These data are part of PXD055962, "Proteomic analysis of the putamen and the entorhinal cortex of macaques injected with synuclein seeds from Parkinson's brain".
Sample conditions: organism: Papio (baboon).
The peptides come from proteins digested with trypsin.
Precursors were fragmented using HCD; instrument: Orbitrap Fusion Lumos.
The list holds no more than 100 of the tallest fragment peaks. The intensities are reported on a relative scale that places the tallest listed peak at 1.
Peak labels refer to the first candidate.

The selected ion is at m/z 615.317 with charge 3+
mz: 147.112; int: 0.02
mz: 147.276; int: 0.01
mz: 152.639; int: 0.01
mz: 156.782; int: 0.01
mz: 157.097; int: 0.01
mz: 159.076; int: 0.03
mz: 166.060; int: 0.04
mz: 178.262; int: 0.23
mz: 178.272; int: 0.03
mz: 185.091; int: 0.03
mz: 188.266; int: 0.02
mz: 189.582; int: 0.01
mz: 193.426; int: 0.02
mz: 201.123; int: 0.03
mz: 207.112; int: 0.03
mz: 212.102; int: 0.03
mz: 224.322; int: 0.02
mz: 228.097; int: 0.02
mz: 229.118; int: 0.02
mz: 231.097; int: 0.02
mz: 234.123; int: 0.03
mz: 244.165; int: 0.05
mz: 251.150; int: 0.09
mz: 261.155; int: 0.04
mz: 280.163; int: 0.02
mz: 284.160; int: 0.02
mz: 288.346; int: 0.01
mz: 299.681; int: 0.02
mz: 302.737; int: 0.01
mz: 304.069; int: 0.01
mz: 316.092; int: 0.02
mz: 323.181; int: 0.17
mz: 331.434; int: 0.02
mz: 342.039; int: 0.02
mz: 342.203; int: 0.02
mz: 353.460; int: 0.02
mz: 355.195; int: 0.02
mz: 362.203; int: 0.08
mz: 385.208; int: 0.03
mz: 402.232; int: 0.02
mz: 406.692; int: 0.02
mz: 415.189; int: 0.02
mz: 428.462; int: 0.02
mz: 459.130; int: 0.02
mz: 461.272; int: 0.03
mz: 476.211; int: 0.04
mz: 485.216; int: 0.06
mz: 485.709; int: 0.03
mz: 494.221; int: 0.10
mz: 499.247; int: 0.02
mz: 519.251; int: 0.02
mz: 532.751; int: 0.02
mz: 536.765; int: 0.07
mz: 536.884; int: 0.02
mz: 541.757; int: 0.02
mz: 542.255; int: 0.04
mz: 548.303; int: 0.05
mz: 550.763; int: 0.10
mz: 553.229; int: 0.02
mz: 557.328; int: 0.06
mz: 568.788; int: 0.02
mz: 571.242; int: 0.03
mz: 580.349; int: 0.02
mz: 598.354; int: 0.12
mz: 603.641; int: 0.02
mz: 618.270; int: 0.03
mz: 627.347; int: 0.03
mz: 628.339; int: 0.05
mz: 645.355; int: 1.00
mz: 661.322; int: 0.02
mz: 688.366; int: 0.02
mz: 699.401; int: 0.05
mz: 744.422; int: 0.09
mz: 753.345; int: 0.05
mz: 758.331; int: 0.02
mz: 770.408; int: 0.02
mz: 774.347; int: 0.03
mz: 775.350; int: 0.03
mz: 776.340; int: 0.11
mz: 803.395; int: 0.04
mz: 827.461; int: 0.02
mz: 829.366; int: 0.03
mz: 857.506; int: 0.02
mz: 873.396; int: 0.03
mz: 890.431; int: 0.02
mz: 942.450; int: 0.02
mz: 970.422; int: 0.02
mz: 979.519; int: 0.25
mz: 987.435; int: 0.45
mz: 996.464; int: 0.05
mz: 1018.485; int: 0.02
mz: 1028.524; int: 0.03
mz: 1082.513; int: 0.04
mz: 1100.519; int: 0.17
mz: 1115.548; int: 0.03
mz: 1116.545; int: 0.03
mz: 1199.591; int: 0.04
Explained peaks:
147.112 y1 +K
261.155 y2 +N
362.203 y3 +T
461.272 y4 +V
548.303 y5 +S
645.355 y6 +P
323.181 y6++
744.422 y7 +V
857.506 y8 +L
159.076 b2 +GT
776.340 b8
873.396 b9 +P
987.435 b10 +N
494.221 b10++
1100.519 b11 +L
550.763 b11++
1199.591 b12 +V
627.347 y6-H2O
228.097 b3-H2O
758.331 b8-H2O
485.216 b10-H2O++
485.709 b10-NH3++
1082.513 b11-H2O
541.757 b11-H2O++
542.255 b11-NH3++
157.097 int. PS-CO
185.091 int. PS
201.123 int. VT
212.102 int. PN
284.160 int. VPS
385.208 int. PSVT
499.247 int. PSVTN
Proposed peptide: GTSGTKEDPNLVPSVTNK
Estimated confidence: 0.99
Modifications: none
Bonds covered: 11 of 17
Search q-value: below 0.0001
Order not fixed by the main ion series: G1-T2, S3-D8